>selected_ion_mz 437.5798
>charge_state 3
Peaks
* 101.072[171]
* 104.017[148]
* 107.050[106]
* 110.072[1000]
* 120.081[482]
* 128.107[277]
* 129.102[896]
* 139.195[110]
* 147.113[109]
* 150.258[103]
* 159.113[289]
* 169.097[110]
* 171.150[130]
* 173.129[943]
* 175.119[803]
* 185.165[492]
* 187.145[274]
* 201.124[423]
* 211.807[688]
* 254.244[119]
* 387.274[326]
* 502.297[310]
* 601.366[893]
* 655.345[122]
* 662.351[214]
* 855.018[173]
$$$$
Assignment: KMAEHIVDLVR 90%
Monoisotopic mass: 1309.7176 Da
Mass error: -0.1 ppm
Intensity explained: 34%
Cleavages seen: 4 of 10
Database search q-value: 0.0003
From protein: Aerobic glycerol-3-phosphate dehydrogenase (glpD, P18158)
Position in protein: 382-392
Precursor neutral mass: 1309.718 Da
Stretches of unproven order: K1-I6, L9-V10
Ions assigned:
110.072: H immonium
175.119: y1
387.274: y3
502.297: y4
601.366: y5

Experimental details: Sample origin: Bacillus subtilis subsp. subtilis str. 168. Experimental condition: strain: 168. The digesting enzyme was trypsin. Instrument | Q Exactive.